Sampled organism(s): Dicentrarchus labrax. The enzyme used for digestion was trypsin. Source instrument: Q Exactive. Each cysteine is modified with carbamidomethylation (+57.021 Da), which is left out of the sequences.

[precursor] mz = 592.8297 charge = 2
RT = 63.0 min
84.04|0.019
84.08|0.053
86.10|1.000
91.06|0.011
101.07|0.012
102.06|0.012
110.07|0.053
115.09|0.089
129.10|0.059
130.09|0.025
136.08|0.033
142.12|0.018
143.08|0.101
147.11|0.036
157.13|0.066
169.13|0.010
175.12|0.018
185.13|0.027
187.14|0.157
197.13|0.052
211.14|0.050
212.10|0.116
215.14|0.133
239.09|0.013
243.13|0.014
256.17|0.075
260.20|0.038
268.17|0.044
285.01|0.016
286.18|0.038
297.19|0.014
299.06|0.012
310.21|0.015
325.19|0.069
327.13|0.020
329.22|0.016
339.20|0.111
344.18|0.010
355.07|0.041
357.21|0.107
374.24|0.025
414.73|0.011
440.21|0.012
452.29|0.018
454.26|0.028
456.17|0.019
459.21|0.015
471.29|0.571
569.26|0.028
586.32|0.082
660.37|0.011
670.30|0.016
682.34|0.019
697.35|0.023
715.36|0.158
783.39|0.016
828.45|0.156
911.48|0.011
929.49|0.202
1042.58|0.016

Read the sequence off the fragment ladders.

Given a precursor m/z of 592.8297 and a charge of 2+, the neutral mass equals 1183.645 Da.

y series from the C-terminal end, starting value H2O + H+ (19.018):
y1 147.11: +128.09 = K
y2 260.20: +113.09 = L/I
y3 374.24: +114.04 = N
y4 471.29: +97.05 = P
y5 586.32: +115.03 = D
y6 715.36: +129.04 = E
y7 828.45: +113.09 = L/I
y8 929.49: +101.04 = T
y9 1042.58: +113.09 = L/I
The gap from the last y ion to the whole peptide (MH+) is 142.07, which corresponds to tentatively A + A

b series, reading in from the N-terminus, initial value a proton (1.007):
b2 143.08: +142.07 = tentatively A + A
b3 256.17: +113.09 = L/I
b4 357.21: +101.04 = T

From these steps alone: <gap 142.07>LTLEDPNLK. Leu and Ile weigh the same, so both are written L.

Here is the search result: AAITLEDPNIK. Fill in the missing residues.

AA weighs 142.074, for the gap of 142.07.
Peptide mass: 1183.645 Da (calculated).

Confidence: firm
Fragment assignments:
  84.04 immonium E-H2O
  84.08 immonium K-NH3
  86.10 immonium L/I
  102.06 immonium E
  115.09 a2
  129.10 y1-H2O
  130.09 y1-NH3
  143.08 b2
  147.11 y1
  157.13 int AI-CO
  185.13 int AI
  187.14 int IT-CO
  197.13 int IT-H2O
  212.10 int PN
  215.14 int IT
  243.13 int LE
  256.17 b3
  260.20 y2
  268.17 int AIT-H2O
  286.18 int AIT
  325.19 int PNI
  327.13 int DPN
  329.22 a4
  339.20 b4-H2O
  344.18 int TLE
  357.21 b4
  374.24 y3
  414.73 y7²⁺
  440.21 int DPNI
  452.29 b5-H2O
  454.26 y4-NH3
  456.17 int EDPN
  459.21 int TLED
  471.29 y4
  586.32 y5
  697.35 y6-H2O
  715.36 y6
  828.45 y7
  911.48 y8-H2O
  929.49 y8
  1042.58 y9